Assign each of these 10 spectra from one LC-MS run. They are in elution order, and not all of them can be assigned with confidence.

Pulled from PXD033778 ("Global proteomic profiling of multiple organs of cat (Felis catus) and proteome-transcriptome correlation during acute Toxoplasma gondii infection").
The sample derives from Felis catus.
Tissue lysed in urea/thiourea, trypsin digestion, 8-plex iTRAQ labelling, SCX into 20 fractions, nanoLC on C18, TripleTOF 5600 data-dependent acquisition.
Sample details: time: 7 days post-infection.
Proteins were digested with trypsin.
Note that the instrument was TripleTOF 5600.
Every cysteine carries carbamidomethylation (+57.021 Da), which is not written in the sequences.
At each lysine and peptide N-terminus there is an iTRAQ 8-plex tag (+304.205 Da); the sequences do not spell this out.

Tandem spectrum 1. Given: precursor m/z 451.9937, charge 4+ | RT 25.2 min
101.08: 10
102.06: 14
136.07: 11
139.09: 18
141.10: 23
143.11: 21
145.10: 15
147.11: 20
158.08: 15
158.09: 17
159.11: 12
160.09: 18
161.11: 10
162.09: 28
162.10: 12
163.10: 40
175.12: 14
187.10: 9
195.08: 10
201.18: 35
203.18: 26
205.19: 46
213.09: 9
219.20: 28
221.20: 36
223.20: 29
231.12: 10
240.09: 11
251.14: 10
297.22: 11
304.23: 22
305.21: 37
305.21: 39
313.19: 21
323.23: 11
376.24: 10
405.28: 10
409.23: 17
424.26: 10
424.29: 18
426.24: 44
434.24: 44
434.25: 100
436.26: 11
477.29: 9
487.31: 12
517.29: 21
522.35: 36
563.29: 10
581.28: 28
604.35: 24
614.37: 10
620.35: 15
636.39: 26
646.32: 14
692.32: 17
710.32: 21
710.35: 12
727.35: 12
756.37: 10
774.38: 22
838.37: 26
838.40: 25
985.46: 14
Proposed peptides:
1) EM[Oxidation]EQFAQVAK (prob. 0.99)
Order not fixed by the main ion series: A6-V8, A9-K10
Assignments:
  305.21 tag ion
  434.25 b1
  517.29 b2-CH4SO
  522.35 y2
  581.28 b2
  692.32 b3-H2O
  710.35 b3
  838.40 b4
  985.46 b5

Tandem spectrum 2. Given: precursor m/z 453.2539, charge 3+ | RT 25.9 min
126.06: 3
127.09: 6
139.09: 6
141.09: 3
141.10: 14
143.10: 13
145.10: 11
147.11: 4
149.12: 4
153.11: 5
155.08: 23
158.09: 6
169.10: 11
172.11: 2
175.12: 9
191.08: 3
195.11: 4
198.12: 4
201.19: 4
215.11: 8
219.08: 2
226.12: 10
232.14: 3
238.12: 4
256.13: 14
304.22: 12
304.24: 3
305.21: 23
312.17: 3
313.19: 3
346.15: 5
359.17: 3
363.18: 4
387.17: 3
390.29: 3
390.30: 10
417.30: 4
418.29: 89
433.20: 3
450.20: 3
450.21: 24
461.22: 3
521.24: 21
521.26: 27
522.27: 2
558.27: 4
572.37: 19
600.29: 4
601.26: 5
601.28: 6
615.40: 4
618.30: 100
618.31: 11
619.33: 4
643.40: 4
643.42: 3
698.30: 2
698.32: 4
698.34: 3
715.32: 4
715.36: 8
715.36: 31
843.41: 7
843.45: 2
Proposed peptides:
1) IPGAPPASMGR (prob. 0.99)
Order not fixed by the main ion series: none
Assignments:
  127.09 int. PG-CO
  141.10 int. AP-CO
  155.08 int. PG
  158.09 y1-NH3
  169.10 int. AP
  175.12 y1
  195.11 int. PP
  215.11 y2-NH3
  226.12 int. PGA
  232.14 y2
  238.12 int. PAS-H2O
  256.13 int. PAS
  305.21 tag ion
  346.15 y3-NH3
  363.18 y3
  390.30 a1
  418.29 b1
  450.21 y4
  521.26 y5
  572.37 b3
  600.29 y6-H2O
  601.28 y6-NH3
  618.30 y6
  643.40 b4
  698.32 y7-NH3
  715.36 y7
  843.41 y9

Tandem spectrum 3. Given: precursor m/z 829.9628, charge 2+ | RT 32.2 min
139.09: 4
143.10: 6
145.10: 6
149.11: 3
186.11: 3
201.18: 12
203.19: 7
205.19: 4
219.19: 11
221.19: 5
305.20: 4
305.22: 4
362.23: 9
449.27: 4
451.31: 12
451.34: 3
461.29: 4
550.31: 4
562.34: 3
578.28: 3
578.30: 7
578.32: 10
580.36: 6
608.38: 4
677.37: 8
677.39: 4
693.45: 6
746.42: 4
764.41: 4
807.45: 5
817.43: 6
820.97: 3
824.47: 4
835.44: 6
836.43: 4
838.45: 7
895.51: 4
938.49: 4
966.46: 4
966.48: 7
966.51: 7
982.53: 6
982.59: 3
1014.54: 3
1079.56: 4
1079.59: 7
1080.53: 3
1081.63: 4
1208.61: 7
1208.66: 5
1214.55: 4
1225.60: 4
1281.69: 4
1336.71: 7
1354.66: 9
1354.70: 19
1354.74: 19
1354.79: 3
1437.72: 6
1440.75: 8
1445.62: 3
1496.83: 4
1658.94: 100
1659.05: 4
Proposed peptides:
1) GSEVSAMLEK (prob. 0.99)
Order not fixed by the main ion series: none
Assignments:
  362.23 b1
  449.27 b2
  451.31 y1
  550.31 a3
  578.32 b3
  580.36 y2
  677.37 b4
  693.45 y3
  764.41 b5
  807.45 y4-NH3
  817.43 b6-H2O
  820.97 precursor-H2O 2+
  835.44 b6
  895.51 y5
  938.49 a7
  966.48 b7
  1079.56 b8
  1081.63 y7
  1208.61 b9

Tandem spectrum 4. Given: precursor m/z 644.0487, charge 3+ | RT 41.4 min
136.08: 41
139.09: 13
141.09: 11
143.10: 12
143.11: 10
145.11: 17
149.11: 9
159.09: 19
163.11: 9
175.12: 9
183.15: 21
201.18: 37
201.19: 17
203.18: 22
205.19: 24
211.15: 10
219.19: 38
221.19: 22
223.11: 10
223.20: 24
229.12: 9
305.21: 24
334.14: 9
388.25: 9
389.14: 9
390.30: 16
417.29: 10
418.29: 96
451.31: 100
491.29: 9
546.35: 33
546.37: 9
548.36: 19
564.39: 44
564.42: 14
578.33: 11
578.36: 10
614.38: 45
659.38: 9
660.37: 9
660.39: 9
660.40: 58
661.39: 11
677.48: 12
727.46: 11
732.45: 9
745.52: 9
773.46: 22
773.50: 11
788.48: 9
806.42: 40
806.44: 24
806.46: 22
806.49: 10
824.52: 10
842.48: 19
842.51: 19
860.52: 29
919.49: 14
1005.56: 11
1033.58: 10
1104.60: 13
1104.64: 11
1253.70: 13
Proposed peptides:
1) LQNLSYTEILK (prob. 0.99)
Order not fixed by the main ion series: Y6-E8
Assignments:
  136.08 imm Y
  305.21 tag ion
  390.30 a1
  418.29 b1
  451.31 y1
  546.35 b2
  564.39 y2
  660.40 b3
  677.48 y3
  773.50 b4
  842.51 b5-H2O
  860.52 b5
  1005.56 b6-H2O
  1253.70 y8-NH3

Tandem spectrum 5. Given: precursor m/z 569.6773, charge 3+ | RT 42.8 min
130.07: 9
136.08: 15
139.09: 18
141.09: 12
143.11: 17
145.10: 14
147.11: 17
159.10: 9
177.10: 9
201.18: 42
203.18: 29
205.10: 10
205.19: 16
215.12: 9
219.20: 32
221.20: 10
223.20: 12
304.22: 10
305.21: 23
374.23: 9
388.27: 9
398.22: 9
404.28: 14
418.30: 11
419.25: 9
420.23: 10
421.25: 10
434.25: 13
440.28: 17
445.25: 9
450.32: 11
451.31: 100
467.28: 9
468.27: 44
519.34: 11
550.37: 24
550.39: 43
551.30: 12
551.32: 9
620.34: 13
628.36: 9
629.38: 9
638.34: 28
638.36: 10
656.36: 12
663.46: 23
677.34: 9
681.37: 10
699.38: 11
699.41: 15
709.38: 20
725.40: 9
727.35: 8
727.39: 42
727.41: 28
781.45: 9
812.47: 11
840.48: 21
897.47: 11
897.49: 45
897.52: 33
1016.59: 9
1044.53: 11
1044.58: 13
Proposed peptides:
1) YTSAIGFLVK (prob. 0.99)
Order not fixed by the main ion series: T2-S3
Assignments:
  136.08 imm Y
  440.28 a1
  451.31 y1
  468.27 b1
  550.39 y2
  551.32 b2-H2O
  628.36 a3
  638.34 b3-H2O
  656.36 b3
  663.46 y3
  709.38 b4-H2O
  727.39 b4
  840.48 b5
  897.49 b6
  1044.58 b7

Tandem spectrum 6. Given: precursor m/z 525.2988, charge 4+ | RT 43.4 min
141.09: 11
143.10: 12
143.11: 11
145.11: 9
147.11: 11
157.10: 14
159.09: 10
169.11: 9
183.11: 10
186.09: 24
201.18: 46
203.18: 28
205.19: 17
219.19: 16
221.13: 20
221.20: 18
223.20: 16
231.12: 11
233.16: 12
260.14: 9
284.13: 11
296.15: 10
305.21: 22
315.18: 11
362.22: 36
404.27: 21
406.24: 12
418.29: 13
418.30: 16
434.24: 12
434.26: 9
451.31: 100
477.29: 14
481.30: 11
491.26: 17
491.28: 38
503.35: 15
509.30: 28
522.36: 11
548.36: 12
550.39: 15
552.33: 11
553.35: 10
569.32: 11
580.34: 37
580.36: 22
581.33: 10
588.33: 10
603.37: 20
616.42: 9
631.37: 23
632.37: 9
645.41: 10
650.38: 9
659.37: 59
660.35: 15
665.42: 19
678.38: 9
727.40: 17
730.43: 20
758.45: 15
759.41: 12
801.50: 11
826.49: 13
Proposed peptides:
1) TANSIFLTWDPPK (prob. 0.50)
Assignments:
  159.09 imm W
  305.21 tag ion
  451.31 y1
  477.29 b2
  548.36 y2
  650.38 a4
  678.38 b4

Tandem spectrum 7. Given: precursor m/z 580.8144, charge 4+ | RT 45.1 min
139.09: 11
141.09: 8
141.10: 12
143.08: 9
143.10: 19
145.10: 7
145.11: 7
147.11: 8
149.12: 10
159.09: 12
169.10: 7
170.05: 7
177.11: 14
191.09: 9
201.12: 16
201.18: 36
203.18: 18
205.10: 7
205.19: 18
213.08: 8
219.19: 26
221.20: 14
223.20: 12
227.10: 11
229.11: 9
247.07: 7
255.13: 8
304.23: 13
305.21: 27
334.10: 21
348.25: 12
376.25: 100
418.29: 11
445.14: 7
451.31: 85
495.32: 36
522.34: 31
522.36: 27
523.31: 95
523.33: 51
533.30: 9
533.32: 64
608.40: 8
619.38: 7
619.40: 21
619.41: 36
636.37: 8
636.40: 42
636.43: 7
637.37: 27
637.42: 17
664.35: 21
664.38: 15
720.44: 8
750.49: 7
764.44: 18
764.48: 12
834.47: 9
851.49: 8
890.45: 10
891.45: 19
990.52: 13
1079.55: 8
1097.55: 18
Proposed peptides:
1) AFLQSMDIGFGETPAK (prob. 0.99)
Order not fixed by the main ion series: Q4-S5, M6-D7, I8-T13
Assignments:
  305.21 tag ion
  334.10 int. SMD
  348.25 a1
  376.25 b1
  451.31 y1
  495.32 a2
  522.36 y2
  523.31 b2
  608.40 a3
  619.41 y3
  636.40 b3
  834.47 b5-NH3
  851.49 b5
  890.45 y14-H2O 2+
  1079.55 b7-H2O
  1097.55 b7

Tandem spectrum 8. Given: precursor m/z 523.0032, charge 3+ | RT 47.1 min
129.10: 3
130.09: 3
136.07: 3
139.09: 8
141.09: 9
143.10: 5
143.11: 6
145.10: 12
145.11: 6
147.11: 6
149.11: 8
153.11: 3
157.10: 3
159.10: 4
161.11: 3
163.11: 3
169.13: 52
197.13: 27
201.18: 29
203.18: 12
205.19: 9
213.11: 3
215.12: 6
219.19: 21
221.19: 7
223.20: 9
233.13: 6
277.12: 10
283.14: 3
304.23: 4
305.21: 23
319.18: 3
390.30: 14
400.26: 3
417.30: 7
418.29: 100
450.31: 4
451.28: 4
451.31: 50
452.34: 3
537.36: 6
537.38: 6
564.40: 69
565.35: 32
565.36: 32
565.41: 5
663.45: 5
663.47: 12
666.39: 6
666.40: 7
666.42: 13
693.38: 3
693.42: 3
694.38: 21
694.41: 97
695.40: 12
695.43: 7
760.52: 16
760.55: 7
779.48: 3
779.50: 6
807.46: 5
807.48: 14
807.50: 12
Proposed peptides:
1) IFEIPVIK (prob. 0.99)
Order not fixed by the main ion series: none
Assignments:
  169.13 int. PV-CO
  197.13 int. PV
  277.12 int. FE
  305.21 tag ion
  390.30 a1
  418.29 b1
  451.31 y1
  537.38 a2
  564.40 y2
  565.36 b2
  663.47 y3
  666.42 a3
  694.41 b3
  760.52 y4
  807.48 b4

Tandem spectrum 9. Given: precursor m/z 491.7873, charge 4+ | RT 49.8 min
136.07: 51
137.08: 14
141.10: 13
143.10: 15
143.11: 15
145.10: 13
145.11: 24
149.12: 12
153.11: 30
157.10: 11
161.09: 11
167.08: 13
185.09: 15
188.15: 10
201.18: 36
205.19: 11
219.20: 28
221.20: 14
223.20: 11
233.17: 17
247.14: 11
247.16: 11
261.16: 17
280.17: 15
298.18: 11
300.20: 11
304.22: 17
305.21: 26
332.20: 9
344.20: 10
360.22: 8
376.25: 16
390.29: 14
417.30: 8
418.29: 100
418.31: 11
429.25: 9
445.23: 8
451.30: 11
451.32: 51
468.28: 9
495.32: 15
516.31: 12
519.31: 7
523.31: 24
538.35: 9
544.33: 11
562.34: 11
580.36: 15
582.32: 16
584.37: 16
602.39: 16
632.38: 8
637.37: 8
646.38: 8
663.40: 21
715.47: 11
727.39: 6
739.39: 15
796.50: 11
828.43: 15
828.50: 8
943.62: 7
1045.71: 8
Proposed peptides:
1) LPSLVFLYM[Oxidation]EK (prob. 0.99)
Order not fixed by the main ion series: L1-S3, V5-Y8
Assignments:
  136.07 imm Y
  451.32 y1
  562.34 y2-H2O
  580.36 y2
  584.37 b3-H2O
  602.39 b3
  663.40 y3-CH4SO
  715.47 b4
  727.39 y3

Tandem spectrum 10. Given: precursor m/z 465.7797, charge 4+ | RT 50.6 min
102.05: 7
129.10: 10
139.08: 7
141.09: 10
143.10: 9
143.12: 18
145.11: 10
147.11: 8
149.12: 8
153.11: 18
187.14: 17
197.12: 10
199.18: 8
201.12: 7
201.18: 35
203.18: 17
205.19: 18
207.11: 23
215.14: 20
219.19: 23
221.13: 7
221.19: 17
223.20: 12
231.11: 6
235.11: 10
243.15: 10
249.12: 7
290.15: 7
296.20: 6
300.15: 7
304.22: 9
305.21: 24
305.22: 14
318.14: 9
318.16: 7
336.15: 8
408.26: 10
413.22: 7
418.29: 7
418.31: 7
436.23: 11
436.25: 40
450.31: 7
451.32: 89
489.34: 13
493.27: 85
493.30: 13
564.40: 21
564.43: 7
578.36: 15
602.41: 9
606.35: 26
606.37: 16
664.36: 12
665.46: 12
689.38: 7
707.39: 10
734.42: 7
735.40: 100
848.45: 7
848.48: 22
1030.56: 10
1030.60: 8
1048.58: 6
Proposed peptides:
1) MGIEILSFTIK (prob. 0.99)
Order not fixed by the main ion series: L6-S7
Assignments:
  102.05 imm E
  187.14 int. TI-CO
  201.12 int. LS
  207.11 int. SF-CO
  215.14 int. TI
  235.11 int. SF
  318.14 int. SFT-H2O
  336.15 int. SFT
  408.26 a1
  436.25 b1
  451.32 y1
  493.27 b2
  564.40 y2
  578.36 a3
  606.35 b3
  665.46 y3
  735.40 b4
  848.48 b5
  1030.60 b7-H2O
  1048.58 b7